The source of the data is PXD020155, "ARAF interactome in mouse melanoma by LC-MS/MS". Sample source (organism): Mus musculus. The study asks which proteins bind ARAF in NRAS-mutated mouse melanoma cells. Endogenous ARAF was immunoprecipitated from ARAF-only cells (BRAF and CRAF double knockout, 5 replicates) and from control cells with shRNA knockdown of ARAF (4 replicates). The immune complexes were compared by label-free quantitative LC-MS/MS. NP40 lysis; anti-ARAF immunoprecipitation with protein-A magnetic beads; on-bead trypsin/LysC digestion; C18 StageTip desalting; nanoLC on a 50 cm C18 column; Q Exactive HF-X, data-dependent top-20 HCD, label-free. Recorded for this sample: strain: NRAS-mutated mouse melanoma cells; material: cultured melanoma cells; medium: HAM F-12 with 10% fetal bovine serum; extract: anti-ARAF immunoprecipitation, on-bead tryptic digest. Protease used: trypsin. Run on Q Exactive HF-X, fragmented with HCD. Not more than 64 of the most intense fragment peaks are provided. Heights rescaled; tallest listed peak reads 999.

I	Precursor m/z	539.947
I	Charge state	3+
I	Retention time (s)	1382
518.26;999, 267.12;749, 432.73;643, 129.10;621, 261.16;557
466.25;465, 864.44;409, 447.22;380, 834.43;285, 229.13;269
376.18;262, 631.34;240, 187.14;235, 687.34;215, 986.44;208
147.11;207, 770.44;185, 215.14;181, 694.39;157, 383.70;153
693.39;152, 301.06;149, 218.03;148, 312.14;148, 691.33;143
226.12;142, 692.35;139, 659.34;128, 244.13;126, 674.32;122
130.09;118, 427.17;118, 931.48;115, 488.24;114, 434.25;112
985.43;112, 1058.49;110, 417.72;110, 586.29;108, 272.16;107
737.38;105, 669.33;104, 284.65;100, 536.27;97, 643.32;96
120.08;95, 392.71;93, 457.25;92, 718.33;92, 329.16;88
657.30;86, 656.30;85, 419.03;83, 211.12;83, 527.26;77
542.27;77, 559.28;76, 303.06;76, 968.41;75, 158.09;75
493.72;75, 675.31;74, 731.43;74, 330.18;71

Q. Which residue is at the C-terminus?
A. That is lysine (K).

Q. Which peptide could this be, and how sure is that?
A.
- RGDKETPPAALM(ox)TSK | firm

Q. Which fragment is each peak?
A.
147.11 → y1
737.38 → y7
834.43 → y8
417.72 → y8(2+)
931.48 → y9
466.25 → y9(2+)
329.16 → b3
457.25 → b4
229.13 → b4(2+)
586.29 → b5
687.34 → b6
392.71 → b7(2+)
129.10 → y1-H2O
130.09 → y1-NH3
770.44 → y8-CH4SO
434.25 → y9-CH4SO(2+)
312.14 → b3-NH3
284.65 → b5-H2O(2+)
669.33 → b6-H2O
383.70 → b7-H2O(2+)

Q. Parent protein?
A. Protein PRRC2A (Prrc2a, Q7TSC1), residues 1331 to 1345.

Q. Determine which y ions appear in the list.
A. y1, y7, y8 and y9.

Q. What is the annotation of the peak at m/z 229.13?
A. The ion b4(2+) accounts for m/z 229.13: the first 4 residues (RGDK), charge 2+.

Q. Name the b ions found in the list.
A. b3, b4, b5, b6 and b7.